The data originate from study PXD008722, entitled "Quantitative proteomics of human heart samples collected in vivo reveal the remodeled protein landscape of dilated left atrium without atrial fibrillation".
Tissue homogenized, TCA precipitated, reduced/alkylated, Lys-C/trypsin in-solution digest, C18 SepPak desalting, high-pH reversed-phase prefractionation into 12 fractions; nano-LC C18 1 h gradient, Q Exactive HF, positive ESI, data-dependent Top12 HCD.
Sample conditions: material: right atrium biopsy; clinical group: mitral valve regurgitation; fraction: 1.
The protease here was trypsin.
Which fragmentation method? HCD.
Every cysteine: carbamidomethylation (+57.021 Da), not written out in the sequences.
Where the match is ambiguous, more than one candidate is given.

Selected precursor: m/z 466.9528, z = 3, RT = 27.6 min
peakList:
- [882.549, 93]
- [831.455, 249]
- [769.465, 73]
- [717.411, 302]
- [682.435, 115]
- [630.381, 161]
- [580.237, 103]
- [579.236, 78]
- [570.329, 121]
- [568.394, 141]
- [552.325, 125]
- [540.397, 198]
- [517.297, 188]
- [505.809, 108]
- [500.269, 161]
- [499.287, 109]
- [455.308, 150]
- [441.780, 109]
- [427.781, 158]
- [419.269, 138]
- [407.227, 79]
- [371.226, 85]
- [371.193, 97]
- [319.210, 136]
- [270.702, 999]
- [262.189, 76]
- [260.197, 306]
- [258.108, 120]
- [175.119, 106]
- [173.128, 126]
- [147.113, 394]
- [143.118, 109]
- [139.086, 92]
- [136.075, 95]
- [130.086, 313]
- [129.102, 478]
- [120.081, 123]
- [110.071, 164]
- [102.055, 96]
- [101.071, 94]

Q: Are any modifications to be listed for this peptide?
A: No modifications to list.

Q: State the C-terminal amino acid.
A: Lysine (K).

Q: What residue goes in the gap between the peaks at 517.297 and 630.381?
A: Observed difference: 113.084. Matching residue: leucine or isoleucine (L/I). Residue mass: 113.084.

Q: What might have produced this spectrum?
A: RKLGINSLQELK (secure, 99%)

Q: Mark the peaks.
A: 129.102 = y1-H2O; 147.113 = y1; 130.086 = y1-NH3; 260.197 = y2; 717.411 = y6; 831.455 = y7; 540.397 = a5; 517.297 = y4; 500.269 = y4-NH3; 630.381 = y5; 455.308 = b4; 568.394 = b5; 570.329 = b10²⁺; 258.108 = QE internal; 682.435 = b6; 441.780 = b8²⁺; 499.287 = y4-H2O; 505.809 = b9²⁺; 371.193 = LQE internal; 102.055 = imm. E; 101.071 = imm. Q; 882.549 = b8; 371.226 = y3-H2O; 407.227 = y7-H2O²⁺; 769.465 = b7

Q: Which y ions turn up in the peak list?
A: y1, y2, y4, y5, y6 and y7.

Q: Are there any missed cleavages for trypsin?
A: 2 skipped, after R1 and K2.

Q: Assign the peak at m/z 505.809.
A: m/z 505.809 = b9²⁺; the first 9 residues (RKLGINSLQ), charge 2+.

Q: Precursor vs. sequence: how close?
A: Against the calculated m/z of 466.9524, the error is +0.8 ppm.